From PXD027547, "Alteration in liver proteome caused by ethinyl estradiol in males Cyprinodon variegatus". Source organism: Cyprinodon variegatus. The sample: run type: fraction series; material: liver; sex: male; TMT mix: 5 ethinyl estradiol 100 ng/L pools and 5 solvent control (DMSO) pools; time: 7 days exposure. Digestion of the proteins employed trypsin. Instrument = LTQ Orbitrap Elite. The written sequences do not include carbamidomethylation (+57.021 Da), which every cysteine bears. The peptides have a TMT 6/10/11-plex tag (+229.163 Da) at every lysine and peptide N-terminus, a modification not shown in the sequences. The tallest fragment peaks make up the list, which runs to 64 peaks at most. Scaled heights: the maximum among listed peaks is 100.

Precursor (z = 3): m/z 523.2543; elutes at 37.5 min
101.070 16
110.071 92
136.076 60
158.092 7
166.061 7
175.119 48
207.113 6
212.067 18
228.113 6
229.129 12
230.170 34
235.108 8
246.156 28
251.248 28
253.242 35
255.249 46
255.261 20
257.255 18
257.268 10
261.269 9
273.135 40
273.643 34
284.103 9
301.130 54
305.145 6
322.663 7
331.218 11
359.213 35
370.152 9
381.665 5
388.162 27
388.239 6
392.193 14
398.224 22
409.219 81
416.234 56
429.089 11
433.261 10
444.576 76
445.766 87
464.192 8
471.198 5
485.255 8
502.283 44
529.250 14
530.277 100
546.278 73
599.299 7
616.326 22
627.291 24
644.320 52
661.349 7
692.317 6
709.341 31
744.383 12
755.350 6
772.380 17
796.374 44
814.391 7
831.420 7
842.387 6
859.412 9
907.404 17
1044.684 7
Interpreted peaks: {"175.119": "y1", "246.156": "y2", "409.219": "y3", "546.278": "y4", "273.643": "y4²⁺", "709.341": "y5", "796.374": "y6", "359.213": "b1", "416.234": "b2", "530.277": "b3", "644.320": "b4", "772.380": "b5", "859.412": "b6", "158.092": "y1-NH3", "229.129": "y2-NH3", "392.193": "y3-NH3", "529.250": "y4-NH3", "692.317": "y5-NH3", "907.404": "y7-NH3", "398.224": "b2-H2O", "627.291": "b4-NH3", "755.350": "b5-NH3", "842.387": "b6-NH3", "331.218": "a1", "388.239": "a2", "502.283": "a3", "616.326": "a4", "744.383": "a5", "831.420": "a6", "207.113": "YA-CO internal", "235.108": "YA internal", "273.135": "YH-CO internal", "301.130": "YH internal", "370.152": "SYH-H2O internal", "388.162": "SYH internal", "464.192": "YHY internal", "101.070": "imm Q", "110.071": "imm H", "136.076": "imm Y", "230.170": "whole tag"}
Suggested sequence: EGNNQSYHYAR
P(correct): 99%
Also possible: none
Mods: only the fixed ones; Precursor mass error: +2.1 ppm; Bonds covered: 10 of 10; Order taken from the database: none